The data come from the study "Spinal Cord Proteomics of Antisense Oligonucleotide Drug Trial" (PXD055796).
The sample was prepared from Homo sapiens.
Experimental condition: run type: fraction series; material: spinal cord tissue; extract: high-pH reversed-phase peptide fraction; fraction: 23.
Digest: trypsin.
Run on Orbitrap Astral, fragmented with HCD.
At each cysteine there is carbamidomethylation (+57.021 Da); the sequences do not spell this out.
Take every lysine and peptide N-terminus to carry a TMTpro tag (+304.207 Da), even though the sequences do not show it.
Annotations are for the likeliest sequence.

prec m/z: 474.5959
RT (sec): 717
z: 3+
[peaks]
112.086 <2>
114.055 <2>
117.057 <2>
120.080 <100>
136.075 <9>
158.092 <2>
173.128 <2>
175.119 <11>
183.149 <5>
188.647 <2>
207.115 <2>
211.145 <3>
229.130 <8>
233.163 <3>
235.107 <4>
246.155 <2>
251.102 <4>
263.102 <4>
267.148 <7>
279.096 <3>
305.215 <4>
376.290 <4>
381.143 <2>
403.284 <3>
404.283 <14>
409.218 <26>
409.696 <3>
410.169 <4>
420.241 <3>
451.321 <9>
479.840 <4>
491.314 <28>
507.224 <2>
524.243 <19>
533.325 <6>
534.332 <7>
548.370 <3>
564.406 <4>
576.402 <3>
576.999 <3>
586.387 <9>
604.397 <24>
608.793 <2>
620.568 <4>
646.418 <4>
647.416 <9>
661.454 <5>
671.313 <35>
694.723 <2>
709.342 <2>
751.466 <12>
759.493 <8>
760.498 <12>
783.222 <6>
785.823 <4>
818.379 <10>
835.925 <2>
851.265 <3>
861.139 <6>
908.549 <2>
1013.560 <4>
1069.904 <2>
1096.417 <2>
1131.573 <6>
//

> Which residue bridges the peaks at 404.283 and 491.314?
Difference 87.031, in line with serine (S) (residue mass 87.032).

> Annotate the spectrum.
R-NH3 immonium = 112.09, F immonium = 120.08, Y immonium = 136.08, y1-NH3 = 158.09, y1 = 175.12, y2-NH3 = 229.13, internal-YA = 235.11, y2 = 246.16, internal-DY-CO = 251.10, internal-FD = 263.10, internal-DY = 279.10, intact tag = 305.22, a1 = 376.29, b1 = 404.28, y3 = 409.22, y6 2+ = 409.70, internal-FFD = 410.17, b2 = 491.31, y4-NH3 = 507.22, y4 = 524.24, a3 = 576.40, b3-H2O = 586.39, b3 = 604.40, y5 = 671.31, b4 = 751.47, y6 = 818.38, b6 = 1013.56

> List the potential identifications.
VSIFFDYAR
Probability correct: 0.99

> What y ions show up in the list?
y1, y2, y3, y4, y5 and y6.